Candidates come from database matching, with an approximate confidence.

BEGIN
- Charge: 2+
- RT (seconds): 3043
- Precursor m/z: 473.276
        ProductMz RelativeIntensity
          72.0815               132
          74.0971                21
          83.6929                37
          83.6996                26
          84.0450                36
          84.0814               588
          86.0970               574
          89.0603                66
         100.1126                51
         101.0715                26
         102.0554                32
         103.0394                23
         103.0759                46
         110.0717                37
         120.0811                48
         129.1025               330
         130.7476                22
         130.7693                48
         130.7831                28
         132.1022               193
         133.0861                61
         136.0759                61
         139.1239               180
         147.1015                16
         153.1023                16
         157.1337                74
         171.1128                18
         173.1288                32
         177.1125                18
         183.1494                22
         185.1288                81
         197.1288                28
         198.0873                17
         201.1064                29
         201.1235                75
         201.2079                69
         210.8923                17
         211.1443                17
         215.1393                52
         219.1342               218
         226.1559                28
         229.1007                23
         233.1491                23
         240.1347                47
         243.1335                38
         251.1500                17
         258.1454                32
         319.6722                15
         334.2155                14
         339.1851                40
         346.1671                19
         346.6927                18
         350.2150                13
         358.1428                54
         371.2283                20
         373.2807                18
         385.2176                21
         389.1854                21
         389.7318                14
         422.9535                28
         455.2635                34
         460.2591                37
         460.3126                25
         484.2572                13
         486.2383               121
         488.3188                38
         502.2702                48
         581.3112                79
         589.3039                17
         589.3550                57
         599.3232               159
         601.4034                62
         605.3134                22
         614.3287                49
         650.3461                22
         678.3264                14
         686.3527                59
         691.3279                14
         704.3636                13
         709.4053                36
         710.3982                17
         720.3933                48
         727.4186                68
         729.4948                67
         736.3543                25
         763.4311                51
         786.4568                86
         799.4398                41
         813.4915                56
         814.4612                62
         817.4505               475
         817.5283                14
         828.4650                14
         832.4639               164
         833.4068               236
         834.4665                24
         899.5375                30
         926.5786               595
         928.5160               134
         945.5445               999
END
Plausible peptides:
#1 KPMEKISL [almost certain]
PTMs: none
Elemental formula: C42H76N10O12S
Intensity explained: 52%
Peaks accounted for: {"84.0450": "E-18 immonium", "84.0814": "K-17 immonium", "86.0970": "L/I immonium", "102.0554": "E immonium", "132.1022": "y(1)", "201.1235": "y(2)-18", "219.1342": "y(2)", "226.1559": "b(2)", "339.1851": "b(3)-18", "358.1428": "internal-PME", "371.2283": "internal-EKI", "389.1854": "internal-MEK", "460.3126": "y(4)", "486.2383": "b(4)", "502.2702": "internal-MEKI", "589.3550": "y(5)", "599.3232": "internal-PMEKI", "614.3287": "b(5)", "686.3527": "internal-PMEKIS", "709.4053": "b(6)-18", "710.3982": "b(6)-17", "720.3933": "y(6)", "727.4186": "b(6)", "786.4568": "a(7)", "799.4398": "y(7)-18", "814.4612": "b(7)", "817.4505": "y(7)", "945.5445": "parent"}

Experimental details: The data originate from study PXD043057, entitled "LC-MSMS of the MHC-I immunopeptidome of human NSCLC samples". The biological source of the sample is Homo sapiens. The sample: material: lung tumor tissue; clinical group: non-small cell lung carcinoma; extract: MHC class I immunoprecipitation (W6/32), eluted peptides. Was there a digestion step? No, the peptides were measured without protease treatment. The experiment used orbitrap as its mass spectrometer.